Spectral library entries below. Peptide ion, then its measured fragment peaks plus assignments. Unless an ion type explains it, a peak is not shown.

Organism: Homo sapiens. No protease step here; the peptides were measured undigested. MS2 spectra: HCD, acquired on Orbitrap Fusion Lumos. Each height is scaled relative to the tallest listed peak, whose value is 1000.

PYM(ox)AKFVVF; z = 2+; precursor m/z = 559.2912
Mz: 120.081 int: 652 ion: imm. F
Mz: 136.076 int: 129 ion: imm. Y
Mz: 166.086 int: 1000 ion: y1
Mz: 171.149 int: 114 ion: int. VV-CO
Mz: 199.144 int: 105 ion: int. VV
Mz: 233.128 int: 841 ion: a2
Mz: 247.144 int: 207 ion: y2-H2O
Mz: 261.123 int: 446 ion: b2
Mz: 265.155 int: 692 ion: y2
Mz: 347.175 int: 70 ion: int. M(ox)AK
Mz: 368.678 int: 179 ion: b6-H2O++
Mz: 377.683 int: 185 ion: b6++
Mz: 408.159 int: 403 ion: b3
Mz: 427.217 int: 639 ion: b7++
Mz: 474.307 int: 101 ion: int. KFVV
Mz: 476.752 int: 217 ion: b8++
Mz: 479.196 int: 262 ion: b4
Mz: 494.244 int: 84 ion: int. M(ox)AKF
Mz: 527.293 int: 139 ion: precursor-CH4SO++
Mz: 543.293 int: 107 ion: b5-CH4SO
Mz: 607.291 int: 396 ion: b5
Mz: 639.390 int: 90 ion: y5
Mz: 690.362 int: 124 ion: b6-CH4SO
Mz: 710.424 int: 155 ion: y6
Mz: 726.365 int: 77 ion: a6
Mz: 736.348 int: 135 ion: b6-H2O
Mz: 754.359 int: 437 ion: b6
Mz: 789.430 int: 428 ion: b7-CH4SO
Mz: 793.461 int: 115 ion: y7-CH4SO
Mz: 825.434 int: 106 ion: a7
Mz: 853.428 int: 998 ion: b7
Mz: 857.460 int: 352 ion: y7
Mz: 888.498 int: 208 ion: b8-CH4SO
Mz: 952.496 int: 329 ion: b8
Mz: 1020.521 int: 218 ion: y8
Certainty: 99%

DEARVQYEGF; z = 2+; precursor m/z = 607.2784
Mz: 120.081 int: 722 ion: imm. F
Mz: 136.076 int: 501 ion: imm. Y
Mz: 166.086 int: 769 ion: y1
Mz: 187.071 int: 80 ion: int. EG
Mz: 217.081 int: 120 ion: a2
Mz: 223.108 int: 593 ion: y2
Mz: 228.135 int: 92 ion: int. VQ
Mz: 245.077 int: 151 ion: b2
Mz: 265.118 int: 144 ion: int. YE-CO
Mz: 293.113 int: 124 ion: int. YE
Mz: 334.140 int: 115 ion: y3-H2O
Mz: 472.217 int: 103 ion: b4
Mz: 524.734 int: 72 ion: b9++
Mz: 571.286 int: 94 ion: b5
Mz: 699.342 int: 618 ion: b6
Mz: 834.411 int: 186 ion: a7
Mz: 862.408 int: 508 ion: b7
Mz: 963.450 int: 331 ion: a8
Mz: 969.479 int: 105 ion: y8
Mz: 991.448 int: 1000 ion: b8
Mz: 1048.465 int: 428 ion: b9
Certainty: 99%